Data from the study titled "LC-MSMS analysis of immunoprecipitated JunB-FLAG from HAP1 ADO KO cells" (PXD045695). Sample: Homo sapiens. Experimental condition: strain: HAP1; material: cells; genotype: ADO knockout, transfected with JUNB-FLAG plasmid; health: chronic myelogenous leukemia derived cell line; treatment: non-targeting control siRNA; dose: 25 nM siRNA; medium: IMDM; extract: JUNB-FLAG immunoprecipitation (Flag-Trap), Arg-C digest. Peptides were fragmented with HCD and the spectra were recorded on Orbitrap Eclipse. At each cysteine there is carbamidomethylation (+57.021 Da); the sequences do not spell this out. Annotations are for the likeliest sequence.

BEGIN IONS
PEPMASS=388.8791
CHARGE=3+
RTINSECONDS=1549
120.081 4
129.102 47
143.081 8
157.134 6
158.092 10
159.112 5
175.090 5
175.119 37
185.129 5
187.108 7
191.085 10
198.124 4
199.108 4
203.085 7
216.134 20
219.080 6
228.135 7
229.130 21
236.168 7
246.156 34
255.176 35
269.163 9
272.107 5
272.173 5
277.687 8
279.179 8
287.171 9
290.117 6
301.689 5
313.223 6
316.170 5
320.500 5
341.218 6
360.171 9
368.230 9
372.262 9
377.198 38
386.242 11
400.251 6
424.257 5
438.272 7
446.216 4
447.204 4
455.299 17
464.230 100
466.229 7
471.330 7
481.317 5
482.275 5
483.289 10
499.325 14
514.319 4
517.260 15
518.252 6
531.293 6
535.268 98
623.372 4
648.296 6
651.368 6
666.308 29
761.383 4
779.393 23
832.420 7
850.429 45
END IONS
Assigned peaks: 175.119 is y1 +R, 246.156 is y2 +A, 377.198 is y3 +M, 464.230 is y4 +S, 535.268 is y5 +A, 666.308 is y6 +M, 779.393 is y7 +L, 850.429 is y8 +A, 187.108 is b2 +VS, 386.242 is b4 +KA, 499.325 is b5 +L, 158.092 is y1-NH3, 229.130 is y2-NH3, 360.171 is y3-NH3, 446.216 is y4-H2O, 447.204 is y4-NH3, 517.260 is y5-H2O, 648.296 is y6-H2O, 761.383 is y7-H2O, 832.420 is y8-H2O, 368.230 is b4-H2O, 481.317 is b5-H2O, 159.112 is a2, 471.330 is a5, 157.134 is int. AL-CO, 175.090 is int. MA-CO, 185.129 is int. AL, 191.085 is int. SM-CO, 198.124 is int. SK-H2O, 203.085 is int. MA, 216.134 is int. SK, 219.080 is int. SM, 269.163 is int. SKA-H2O, 272.107 is int. MAS-H2O, 287.171 is int. SKA, 290.117 is int. MAS, 313.223 is int. KAL, 316.170 is int. ALM
Candidate sequences:
  VSKALMASMAR (very strong)
Molecular formula: C48H89N15O14S2
Precursor error: -0.0 ppm
Explained intensity: 73%
Backbone bonds with an ion: 9 of 10
Species: Homo sapiens
Stretches of unproven order: V1-S2